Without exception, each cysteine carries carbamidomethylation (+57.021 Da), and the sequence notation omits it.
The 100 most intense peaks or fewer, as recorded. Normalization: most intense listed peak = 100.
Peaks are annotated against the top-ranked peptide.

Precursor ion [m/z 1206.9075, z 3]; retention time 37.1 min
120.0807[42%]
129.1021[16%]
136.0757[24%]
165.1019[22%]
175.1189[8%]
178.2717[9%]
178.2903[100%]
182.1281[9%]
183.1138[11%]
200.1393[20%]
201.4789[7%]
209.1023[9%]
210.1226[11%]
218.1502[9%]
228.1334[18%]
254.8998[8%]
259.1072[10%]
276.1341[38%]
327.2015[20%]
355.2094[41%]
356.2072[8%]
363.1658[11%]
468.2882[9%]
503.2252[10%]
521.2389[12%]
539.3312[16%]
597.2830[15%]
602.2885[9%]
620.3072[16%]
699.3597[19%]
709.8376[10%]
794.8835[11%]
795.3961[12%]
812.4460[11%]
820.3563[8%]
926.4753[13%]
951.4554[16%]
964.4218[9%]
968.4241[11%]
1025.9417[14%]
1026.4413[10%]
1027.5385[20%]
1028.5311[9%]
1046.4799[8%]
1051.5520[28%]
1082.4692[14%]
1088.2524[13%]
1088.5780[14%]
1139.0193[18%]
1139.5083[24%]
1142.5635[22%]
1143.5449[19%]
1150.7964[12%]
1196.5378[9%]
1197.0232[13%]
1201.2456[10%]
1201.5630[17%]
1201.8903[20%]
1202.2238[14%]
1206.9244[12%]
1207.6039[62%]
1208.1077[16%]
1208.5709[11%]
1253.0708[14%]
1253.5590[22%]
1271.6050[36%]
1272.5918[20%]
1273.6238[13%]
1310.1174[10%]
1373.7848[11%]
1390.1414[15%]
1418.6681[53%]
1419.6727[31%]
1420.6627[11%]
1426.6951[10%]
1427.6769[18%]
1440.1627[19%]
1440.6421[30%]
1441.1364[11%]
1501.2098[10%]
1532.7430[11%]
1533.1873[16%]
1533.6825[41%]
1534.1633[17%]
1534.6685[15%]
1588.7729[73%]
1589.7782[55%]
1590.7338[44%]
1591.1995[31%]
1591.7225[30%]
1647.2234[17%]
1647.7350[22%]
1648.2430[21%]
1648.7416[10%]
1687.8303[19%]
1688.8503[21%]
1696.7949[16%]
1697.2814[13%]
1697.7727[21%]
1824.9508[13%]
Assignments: 120.0807: immonium F | 129.1021: y1-H2O | 136.0757: immonium Y | 200.1393: y2-H2O | 218.1502: y2 | 259.1072: b2-NH3 | 276.1341: b2 | 355.2094: y3 | 363.1658: b3 | 468.2882: y4 | 503.2252: b5-H2O | 521.2389: b5 | 539.3312: y5 | 602.2885: b6-H2O | 620.3072: b6 | 699.3597: y6 | 709.8376: y12²⁺ | 794.8835: y14²⁺ | 812.4460: y7 | 820.3563: b8-H2O | 926.4753: y8 | 951.4554: b9 | 1027.5385: y9 | 1142.5635: y10 | 1201.2456: prec-NH3³⁺ | 1208.5709: b11 | 1271.6050: y11 | 1418.6681: y12 | 1419.6727: y12 isotope | 1426.6951: y25²⁺ | 1588.7729: y14 | 1589.7782: y14 isotope | 1687.8303: y15
Top candidate: FQSSAVM[Oxidation]ALQEACESYLVGLFEDTNLCAIHAK
ID confidence: almost certain
Alternative assignments: none found
Chemical formula: C157H244N40O52S3 | Calculated mass: 3617.6840 Da | Precursor error: +4.6 ppm | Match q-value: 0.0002 | Protein's organism: Mus musculus | Residues whose order the peaks leave open: F1-Q2, S4-A5, A8-L9, Q10-E11, A12-L17, G19-L20, A31-K32

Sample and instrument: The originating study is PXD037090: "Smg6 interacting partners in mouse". Sample source (organism): Mus musculus. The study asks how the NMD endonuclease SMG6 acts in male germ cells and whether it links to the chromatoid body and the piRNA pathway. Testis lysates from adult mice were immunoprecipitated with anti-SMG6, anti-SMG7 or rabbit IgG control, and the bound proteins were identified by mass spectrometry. Conditions of this sample: material: chromatoid body from testis; genotype: control (Smg6 floxed, Ngn3-Cre negative); extract: DDX4 immunoprecipitation (chromatoid body isolation). For digestion, trypsin was used. Instrument and fragmentation method: LTQ Orbitrap Elite, HCD.